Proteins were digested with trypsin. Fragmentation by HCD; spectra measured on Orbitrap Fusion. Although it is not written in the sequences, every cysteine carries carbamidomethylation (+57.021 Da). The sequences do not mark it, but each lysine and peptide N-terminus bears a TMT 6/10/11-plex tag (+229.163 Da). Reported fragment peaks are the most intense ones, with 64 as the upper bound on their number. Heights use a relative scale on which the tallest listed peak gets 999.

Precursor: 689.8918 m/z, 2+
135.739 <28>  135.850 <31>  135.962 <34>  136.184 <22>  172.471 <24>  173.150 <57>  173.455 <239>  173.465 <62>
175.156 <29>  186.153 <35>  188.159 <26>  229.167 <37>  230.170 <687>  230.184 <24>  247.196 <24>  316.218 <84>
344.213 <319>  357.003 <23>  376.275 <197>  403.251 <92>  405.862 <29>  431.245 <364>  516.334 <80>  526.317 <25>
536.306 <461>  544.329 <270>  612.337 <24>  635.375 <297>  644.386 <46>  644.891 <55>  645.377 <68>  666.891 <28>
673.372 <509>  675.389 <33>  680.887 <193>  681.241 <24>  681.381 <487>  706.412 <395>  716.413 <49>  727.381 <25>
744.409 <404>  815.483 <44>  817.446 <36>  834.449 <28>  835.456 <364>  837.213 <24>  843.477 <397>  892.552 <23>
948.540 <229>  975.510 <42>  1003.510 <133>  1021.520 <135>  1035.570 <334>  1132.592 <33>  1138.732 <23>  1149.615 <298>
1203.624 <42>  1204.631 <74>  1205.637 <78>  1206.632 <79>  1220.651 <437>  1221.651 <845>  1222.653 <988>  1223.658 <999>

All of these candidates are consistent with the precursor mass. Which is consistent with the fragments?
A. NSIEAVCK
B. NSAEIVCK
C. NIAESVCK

A
Matches among the b and y ions: 14 for A, 10 for B and 8 for C.

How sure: confident
Assignments:
- tag ion, 230.170
- a1, 316.218
- b1, 344.213
- y1, 376.275
- a2, 403.251
- b2, 431.245
- a3, 516.334
- b3-18, 526.317
- y2, 536.306
- b3, 544.329
- y3, 635.375
- a4, 645.377
- b4, 673.372
- precursor-18^2+, 680.887
- precursor-17^2+, 681.381
- y4, 706.412
- a5, 716.413
- b5-17, 727.381
- b5, 744.409
- a6, 815.483
- y5-18, 817.446
- y5, 835.456
- b6, 843.477
- y6, 948.540
- a7, 975.510
- b7, 1003.510
- y7, 1035.570